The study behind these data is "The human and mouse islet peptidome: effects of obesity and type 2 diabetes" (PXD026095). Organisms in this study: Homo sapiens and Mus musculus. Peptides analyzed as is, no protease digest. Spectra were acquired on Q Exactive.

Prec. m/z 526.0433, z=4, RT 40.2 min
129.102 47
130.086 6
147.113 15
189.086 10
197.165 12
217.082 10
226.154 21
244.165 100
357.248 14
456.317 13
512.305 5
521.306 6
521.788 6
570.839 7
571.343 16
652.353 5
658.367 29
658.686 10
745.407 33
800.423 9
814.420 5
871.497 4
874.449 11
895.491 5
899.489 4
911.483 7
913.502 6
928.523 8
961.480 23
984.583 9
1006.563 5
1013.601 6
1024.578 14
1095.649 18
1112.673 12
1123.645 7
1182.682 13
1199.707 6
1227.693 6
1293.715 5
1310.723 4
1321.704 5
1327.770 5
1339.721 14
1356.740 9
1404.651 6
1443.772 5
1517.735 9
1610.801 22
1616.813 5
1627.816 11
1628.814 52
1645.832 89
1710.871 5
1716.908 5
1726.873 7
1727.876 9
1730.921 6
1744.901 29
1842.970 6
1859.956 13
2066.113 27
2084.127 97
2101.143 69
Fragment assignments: y2 244.17; b15 1645.83; parent 2101.14; b15-NH3 1628.81; y1-H2O 129.10; y7 745.41; b16 1744.90; y9 961.48; y2-H2O 226.15; y5 571.34; y1 147.11; y3 357.25; b9-NH3 1024.58; b12-NH3 1339.72; y17 1859.96; y4 456.32; y8 874.45; b15-H2O 1627.82; int(SE) 217.08; int(SE-CO) 189.09; b16-NH3 1727.88; b7 800.42; b12 1356.74; b8 928.52; b10-NH3 1123.65; b8-NH3 911.48; b10 2+ 570.84; y16 1730.92; b9 2+ 521.31; a11 1199.71; parent-NH3 4+ 521.79; b11 1227.69; y1-NH3 130.09; b13 1443.77; a16 1716.91; b15-H2O 2+ 814.42; b18 3+ 652.35
Peptide call: KIETRDGKLVSESSDVLPK, 99%
Theoretical neutral mass: 2100.1426 Da; Share of listed intensity explained: 68%; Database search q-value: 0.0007; Protein match: Keratin, type II cytoskeletal 8 (KRT8, P05787); Residues: 465-483; Observed mass: 2100.144 Da; Residues the ladder does not order: K1-I2, T4-G7